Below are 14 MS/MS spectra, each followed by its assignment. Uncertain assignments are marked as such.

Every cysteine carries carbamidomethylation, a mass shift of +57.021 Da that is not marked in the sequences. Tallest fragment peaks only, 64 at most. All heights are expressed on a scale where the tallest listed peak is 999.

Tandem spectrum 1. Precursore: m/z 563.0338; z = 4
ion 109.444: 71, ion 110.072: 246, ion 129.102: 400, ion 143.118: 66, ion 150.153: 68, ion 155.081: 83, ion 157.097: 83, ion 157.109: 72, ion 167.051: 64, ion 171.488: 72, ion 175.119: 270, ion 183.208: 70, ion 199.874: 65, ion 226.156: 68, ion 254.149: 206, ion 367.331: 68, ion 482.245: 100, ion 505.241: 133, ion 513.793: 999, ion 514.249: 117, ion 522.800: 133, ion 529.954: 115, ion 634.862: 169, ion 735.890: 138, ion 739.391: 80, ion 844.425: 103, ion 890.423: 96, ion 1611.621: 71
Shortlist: unknown

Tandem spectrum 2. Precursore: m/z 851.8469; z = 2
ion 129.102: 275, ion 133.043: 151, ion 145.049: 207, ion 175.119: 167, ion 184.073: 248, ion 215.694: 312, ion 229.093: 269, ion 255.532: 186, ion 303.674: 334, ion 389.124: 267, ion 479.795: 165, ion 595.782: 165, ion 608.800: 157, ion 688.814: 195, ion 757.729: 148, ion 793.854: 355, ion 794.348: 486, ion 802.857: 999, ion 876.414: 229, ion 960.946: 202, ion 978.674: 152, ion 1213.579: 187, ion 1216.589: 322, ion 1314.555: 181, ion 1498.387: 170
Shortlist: no peptide assigned

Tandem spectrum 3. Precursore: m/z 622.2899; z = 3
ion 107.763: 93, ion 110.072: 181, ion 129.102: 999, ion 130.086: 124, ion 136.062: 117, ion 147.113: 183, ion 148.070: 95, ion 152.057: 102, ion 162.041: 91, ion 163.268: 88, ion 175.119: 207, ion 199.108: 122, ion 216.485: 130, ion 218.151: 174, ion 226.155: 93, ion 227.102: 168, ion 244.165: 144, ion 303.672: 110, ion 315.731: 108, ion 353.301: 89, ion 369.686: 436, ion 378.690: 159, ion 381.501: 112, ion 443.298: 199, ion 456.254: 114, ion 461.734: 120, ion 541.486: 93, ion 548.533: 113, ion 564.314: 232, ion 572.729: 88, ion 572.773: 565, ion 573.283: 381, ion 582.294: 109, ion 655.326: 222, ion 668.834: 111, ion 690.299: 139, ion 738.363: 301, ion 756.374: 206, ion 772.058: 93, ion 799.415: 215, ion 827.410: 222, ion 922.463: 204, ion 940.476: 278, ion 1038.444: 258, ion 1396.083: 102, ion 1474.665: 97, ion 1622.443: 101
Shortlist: no reliable match

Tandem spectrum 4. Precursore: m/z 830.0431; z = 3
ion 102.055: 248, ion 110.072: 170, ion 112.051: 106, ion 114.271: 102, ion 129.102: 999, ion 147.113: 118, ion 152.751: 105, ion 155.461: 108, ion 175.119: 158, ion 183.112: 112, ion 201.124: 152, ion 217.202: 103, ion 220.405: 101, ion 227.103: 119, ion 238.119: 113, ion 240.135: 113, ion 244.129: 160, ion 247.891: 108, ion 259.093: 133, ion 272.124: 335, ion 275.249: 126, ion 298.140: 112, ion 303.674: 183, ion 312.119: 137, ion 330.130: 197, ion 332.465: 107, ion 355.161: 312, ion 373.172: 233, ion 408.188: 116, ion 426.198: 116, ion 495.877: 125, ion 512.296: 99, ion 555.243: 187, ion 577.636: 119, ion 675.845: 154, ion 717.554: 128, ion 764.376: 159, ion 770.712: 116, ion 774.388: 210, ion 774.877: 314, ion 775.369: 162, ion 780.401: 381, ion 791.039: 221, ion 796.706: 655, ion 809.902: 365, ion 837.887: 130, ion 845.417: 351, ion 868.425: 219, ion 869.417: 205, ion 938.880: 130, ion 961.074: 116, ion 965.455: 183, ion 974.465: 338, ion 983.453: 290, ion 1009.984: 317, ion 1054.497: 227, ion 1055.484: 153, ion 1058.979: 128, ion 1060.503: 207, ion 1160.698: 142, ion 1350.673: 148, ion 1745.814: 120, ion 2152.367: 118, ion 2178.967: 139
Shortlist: no reliable match

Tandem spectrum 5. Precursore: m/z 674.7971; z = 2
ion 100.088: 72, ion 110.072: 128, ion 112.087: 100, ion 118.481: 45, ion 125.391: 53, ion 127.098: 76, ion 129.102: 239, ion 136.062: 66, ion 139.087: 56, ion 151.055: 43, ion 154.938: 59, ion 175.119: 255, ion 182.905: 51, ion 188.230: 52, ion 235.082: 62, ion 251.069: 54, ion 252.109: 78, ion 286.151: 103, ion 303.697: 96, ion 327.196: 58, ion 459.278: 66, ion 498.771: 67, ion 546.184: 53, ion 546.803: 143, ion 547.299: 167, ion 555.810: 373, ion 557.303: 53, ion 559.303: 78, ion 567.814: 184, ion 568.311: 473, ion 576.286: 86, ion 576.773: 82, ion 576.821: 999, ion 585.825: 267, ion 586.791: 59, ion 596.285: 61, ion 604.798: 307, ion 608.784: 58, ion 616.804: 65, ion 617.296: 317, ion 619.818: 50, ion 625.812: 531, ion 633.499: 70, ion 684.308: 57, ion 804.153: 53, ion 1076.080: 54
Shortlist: unknown

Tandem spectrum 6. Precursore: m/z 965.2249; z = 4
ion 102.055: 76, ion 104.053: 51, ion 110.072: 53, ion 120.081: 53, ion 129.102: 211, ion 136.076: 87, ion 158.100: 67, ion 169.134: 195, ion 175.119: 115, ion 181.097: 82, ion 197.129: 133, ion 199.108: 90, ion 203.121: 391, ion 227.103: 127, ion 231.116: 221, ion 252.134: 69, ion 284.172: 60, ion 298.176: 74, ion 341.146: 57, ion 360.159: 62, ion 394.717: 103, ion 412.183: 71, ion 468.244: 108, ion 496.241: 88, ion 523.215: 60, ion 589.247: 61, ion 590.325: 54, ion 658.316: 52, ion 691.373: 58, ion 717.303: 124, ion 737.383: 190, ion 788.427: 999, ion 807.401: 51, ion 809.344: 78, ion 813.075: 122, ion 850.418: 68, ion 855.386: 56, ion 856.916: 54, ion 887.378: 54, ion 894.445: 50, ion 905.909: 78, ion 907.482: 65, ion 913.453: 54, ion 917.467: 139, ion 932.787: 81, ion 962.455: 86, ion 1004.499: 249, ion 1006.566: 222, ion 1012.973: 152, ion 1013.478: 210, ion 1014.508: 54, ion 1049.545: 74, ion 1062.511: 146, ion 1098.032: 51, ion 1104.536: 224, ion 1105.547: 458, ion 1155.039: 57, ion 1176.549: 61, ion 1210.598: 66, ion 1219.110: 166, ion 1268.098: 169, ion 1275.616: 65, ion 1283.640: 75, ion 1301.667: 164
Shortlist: unassigned

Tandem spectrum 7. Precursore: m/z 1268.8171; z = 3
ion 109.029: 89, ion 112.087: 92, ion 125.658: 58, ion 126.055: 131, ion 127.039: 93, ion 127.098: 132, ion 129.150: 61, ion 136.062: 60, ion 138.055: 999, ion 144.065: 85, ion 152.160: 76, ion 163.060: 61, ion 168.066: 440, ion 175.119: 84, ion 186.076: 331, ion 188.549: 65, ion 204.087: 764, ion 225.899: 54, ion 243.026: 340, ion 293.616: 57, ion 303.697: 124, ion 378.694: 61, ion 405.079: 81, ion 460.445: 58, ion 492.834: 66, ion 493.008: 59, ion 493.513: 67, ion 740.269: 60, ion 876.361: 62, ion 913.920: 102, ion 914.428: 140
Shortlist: unknown

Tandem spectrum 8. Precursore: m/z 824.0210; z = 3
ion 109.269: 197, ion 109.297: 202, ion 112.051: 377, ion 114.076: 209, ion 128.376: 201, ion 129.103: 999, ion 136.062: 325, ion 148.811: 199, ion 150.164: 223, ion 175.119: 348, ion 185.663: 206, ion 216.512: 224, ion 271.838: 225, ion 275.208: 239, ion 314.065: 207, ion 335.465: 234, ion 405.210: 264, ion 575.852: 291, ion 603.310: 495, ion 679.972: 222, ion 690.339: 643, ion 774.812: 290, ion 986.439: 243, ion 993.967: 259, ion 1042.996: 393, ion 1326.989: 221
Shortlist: no reliable match

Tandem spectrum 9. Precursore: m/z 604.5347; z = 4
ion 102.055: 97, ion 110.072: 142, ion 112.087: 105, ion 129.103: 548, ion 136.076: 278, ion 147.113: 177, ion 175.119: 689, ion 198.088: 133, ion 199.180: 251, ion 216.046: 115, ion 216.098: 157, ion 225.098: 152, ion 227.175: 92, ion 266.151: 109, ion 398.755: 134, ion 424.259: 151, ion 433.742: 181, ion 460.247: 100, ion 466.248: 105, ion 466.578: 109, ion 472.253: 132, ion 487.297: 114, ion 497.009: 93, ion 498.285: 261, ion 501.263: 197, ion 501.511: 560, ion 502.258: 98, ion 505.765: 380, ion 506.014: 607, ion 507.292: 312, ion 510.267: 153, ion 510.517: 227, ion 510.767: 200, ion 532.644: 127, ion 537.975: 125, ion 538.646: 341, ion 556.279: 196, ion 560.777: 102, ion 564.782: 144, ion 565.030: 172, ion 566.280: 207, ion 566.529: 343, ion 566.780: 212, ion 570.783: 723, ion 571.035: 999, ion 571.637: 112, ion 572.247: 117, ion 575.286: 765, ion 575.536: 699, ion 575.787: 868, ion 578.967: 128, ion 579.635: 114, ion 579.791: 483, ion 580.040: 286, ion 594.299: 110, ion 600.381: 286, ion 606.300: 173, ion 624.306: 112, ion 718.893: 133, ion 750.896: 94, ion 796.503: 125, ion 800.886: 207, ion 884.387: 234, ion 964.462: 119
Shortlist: unknown

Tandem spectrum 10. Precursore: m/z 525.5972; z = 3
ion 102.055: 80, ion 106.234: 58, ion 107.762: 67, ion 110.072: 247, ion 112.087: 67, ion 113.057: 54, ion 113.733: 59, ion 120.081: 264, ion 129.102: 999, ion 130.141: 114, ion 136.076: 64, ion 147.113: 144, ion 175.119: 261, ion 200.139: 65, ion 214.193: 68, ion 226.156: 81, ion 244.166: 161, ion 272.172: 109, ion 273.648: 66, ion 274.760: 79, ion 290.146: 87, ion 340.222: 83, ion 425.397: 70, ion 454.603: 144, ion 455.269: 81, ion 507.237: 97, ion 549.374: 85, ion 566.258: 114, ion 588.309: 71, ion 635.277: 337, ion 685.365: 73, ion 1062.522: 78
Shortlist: no peptide assigned

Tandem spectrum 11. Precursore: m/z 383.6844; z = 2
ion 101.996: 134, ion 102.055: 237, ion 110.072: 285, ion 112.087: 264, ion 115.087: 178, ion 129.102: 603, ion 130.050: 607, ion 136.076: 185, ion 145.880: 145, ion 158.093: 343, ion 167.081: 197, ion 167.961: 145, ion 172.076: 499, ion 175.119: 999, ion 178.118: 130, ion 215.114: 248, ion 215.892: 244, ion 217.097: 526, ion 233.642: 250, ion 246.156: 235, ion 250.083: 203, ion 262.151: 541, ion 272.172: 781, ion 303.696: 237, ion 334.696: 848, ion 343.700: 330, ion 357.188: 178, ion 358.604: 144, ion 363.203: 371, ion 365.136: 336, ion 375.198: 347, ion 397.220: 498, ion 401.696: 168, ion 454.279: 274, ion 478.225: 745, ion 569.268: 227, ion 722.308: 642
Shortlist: unidentified

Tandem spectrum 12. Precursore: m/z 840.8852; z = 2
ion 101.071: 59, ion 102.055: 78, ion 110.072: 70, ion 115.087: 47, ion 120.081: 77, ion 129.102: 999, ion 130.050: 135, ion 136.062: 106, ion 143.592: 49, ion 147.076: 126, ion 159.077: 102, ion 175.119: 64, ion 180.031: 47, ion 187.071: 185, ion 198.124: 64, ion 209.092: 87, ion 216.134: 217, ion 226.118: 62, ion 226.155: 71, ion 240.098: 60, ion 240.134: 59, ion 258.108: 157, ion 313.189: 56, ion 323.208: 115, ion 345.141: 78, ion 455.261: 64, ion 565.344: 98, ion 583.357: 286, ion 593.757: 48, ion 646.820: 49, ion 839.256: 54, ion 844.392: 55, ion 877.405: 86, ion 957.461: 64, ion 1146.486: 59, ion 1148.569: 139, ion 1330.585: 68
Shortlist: no confident match

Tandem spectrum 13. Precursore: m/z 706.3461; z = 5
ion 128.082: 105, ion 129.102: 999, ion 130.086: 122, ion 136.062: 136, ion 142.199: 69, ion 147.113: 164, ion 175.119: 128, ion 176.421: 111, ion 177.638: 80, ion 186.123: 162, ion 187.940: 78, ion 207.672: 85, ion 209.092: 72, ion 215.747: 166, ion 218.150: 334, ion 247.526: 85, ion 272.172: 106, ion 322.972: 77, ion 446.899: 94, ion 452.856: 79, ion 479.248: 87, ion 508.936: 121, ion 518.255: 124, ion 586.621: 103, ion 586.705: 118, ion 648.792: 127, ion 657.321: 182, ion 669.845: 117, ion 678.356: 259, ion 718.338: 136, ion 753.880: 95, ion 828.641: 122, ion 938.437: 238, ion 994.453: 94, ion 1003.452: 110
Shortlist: not identified

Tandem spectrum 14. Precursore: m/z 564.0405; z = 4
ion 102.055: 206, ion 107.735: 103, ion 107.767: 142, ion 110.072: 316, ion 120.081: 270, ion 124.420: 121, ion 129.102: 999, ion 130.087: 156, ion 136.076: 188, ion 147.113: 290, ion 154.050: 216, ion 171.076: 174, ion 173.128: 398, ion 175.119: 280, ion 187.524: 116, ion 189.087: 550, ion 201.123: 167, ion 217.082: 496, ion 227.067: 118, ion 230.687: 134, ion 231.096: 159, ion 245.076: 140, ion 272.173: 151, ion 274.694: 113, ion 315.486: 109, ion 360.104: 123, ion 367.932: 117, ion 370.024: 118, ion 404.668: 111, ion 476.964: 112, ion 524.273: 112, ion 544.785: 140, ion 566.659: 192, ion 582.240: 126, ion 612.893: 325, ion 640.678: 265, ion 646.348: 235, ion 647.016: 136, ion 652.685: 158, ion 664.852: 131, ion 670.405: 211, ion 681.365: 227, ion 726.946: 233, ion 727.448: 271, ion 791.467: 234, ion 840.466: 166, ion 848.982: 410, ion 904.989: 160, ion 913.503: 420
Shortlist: no reliable match

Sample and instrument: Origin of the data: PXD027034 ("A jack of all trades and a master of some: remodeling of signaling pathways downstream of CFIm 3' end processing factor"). Species sampled: Homo sapiens. Instrument: Q Exactive HF.